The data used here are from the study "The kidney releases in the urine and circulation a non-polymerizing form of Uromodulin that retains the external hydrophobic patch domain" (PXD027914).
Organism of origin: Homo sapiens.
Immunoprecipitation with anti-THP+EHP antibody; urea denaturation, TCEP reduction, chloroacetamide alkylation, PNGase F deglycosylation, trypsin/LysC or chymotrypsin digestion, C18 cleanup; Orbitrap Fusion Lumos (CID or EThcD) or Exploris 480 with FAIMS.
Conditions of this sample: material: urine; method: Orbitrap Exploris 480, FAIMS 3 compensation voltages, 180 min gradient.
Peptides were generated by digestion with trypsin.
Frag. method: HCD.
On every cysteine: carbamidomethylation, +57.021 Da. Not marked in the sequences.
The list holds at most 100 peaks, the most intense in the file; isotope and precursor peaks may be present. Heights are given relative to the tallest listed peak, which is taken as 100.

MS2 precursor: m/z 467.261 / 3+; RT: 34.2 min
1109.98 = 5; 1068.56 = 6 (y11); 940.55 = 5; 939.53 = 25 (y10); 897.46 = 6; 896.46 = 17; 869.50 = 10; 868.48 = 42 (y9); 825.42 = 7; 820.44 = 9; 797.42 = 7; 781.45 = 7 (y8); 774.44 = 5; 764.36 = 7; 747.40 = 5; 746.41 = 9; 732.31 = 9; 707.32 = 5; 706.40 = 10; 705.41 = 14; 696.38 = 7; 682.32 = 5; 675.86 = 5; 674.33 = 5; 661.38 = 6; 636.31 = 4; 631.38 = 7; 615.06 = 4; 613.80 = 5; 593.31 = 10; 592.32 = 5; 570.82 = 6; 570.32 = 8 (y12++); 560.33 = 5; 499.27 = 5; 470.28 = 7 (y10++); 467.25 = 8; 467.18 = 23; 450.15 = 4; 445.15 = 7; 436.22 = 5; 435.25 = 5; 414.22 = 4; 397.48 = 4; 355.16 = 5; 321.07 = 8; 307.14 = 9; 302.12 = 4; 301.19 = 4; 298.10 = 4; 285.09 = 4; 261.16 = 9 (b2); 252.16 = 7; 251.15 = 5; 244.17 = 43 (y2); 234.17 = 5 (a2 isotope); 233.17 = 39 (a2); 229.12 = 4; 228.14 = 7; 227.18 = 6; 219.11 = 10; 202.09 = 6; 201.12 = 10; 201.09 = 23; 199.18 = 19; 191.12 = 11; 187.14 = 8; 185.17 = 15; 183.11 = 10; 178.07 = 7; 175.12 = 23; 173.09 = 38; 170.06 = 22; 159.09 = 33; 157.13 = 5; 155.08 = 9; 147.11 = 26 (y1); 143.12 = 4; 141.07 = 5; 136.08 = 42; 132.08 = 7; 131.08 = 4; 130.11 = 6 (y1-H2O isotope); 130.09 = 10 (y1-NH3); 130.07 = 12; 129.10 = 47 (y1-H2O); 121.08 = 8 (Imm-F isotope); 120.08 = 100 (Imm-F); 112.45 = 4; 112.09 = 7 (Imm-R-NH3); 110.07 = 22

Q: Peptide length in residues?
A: Peptide length = 14 residues.

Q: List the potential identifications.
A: LFAEASGARPGVPK
Estimated confidence: 99%

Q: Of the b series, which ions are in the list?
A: b2.

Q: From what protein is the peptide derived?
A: von Willebrand factor A domain-containing protein 1 (VWA1, Q6PCB0), residues 124 to 137.

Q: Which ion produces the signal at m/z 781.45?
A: m/z 781.45: y8, the last 8 residues (GARPGVPK), charge 1+.

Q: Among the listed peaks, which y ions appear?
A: y1, y2, y8, y9, y10, y11 and y12.